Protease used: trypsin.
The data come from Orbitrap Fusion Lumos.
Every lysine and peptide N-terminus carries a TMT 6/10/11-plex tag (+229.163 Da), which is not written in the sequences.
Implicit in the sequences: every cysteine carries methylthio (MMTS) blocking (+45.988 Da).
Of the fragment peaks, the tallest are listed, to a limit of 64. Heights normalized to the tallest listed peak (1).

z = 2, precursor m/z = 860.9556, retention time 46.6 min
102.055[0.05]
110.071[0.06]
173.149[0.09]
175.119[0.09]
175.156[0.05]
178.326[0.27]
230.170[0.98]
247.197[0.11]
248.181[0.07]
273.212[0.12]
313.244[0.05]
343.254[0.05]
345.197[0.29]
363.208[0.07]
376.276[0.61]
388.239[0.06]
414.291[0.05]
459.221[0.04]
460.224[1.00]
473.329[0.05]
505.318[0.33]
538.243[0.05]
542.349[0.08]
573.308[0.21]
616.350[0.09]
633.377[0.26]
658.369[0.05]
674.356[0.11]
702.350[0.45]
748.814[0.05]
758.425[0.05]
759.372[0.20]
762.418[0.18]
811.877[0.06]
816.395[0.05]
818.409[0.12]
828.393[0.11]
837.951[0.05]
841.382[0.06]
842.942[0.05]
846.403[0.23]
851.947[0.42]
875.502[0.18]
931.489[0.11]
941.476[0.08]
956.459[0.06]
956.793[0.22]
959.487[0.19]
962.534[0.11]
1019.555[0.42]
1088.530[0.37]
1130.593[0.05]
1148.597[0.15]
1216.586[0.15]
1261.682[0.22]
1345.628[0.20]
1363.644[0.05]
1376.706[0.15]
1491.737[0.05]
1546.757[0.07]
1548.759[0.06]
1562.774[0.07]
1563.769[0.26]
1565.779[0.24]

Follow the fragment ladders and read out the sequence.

For precursor m/z 860.9556 and charge 2+: neutral mass 1719.897 Da.

y ions read from the C-terminal end; the starting point is water plus a proton (19.018):
y1 376.276: +357.258 = K(+229.16)
y2 505.318: +129.042 = E
y3 633.377: +128.059 = Q
y4 762.418: +129.041 = E
y5 875.502: +113.084 = L/I
y6 962.534: +87.032 = S
y7 1019.555: +57.021 = G
y8 1148.597: +129.042 = E
y9 1261.682: +113.085 = L/I
y10 1376.706: +115.024 = D
The last y ion falls 344.20 short of MH+, which corresponds to D with the terminal +229.16

b ladder from the N-terminus, baseline proton = 1.007:
b1 345.197: +344.190 = D with the terminal +229.16
b2 460.224: +115.027 = D
b3 573.308: +113.084 = L/I
b4 702.350: +129.042 = E
b5 759.372: +57.022 = G
b6 846.403: +87.031 = S
b7 959.487: +113.084 = L/I
b8 1088.530: +129.043 = E
b9 1216.586: +128.056 = Q
b10 1345.628: +129.042 = E
Last b ion to whole peptide (MH+, less water): 357.27 = K(+229.16)

The match is DDLEGSLEQEK (calculated mass 1719.893 Da). Note that the steps do not separate L from I.

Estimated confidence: 99%
Assignments: immonium E = 102.055, whole tag = 230.170, b1 = 345.197, y1 = 376.276, b2 = 460.224, y2 = 505.318, b3 = 573.308, y3-NH3 = 616.350, y3 = 633.377, a4 = 674.356, b4 = 702.350, b5 = 759.372, y4 = 762.418, a6 = 818.409, b6-H2O = 828.393, b6 = 846.403, p-H2O 2+ = 851.947, y5 = 875.502, a7 = 931.489, b7-H2O = 941.476, b7 = 959.487, y6 = 962.534, y7 = 1019.555, b8 = 1088.530, y8-H2O = 1130.593, y8 = 1148.597, b9 = 1216.586, y9 = 1261.682, b10 = 1345.628, y10 = 1376.706